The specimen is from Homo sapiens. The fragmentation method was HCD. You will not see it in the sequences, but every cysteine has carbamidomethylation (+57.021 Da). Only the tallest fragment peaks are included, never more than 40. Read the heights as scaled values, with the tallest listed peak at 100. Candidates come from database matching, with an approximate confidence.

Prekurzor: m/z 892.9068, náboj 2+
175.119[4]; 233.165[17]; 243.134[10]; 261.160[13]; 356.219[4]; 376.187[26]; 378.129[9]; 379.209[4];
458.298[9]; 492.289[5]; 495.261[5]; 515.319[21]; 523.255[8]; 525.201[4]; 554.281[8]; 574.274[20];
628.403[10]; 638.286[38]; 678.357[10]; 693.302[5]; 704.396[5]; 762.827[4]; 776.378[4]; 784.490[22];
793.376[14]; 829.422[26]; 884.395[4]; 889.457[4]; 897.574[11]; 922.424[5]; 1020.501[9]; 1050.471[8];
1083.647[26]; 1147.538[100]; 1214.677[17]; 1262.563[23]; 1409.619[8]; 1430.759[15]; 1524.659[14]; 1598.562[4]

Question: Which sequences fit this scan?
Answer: LFDFDPQEDGELGFR
Match confidence: confident, 99%
Runners-up: none found

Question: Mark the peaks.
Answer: {"y1": 175.119, "a2": 233.165, "internal EL": 243.134, "b2": 261.160, "b3": 376.187, "internal DFD": 378.129, "y3": 379.209, "y4": 492.289, "a4": 495.261, "b4": 523.255, "internal FDFD": 525.201, "y10++": 574.274, "b5": 638.286, "y6": 678.357, "y13++": 762.827, "y7": 793.376, "p-NH3++": 884.395, "y8": 922.424, "y10": 1147.538, "y11": 1262.563, "y13": 1524.659}

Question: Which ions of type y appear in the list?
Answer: y1, y3, y4, y6, y7, y8, y10, y11 and y13.

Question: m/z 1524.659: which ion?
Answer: The ion y13 accounts for m/z 1524.659: the last 13 residues (DFDPQEDGELGFR), charge 1+.

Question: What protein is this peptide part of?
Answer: Growth factor receptor-bound protein 2 (GRB2, P62993), residues 164 to 178.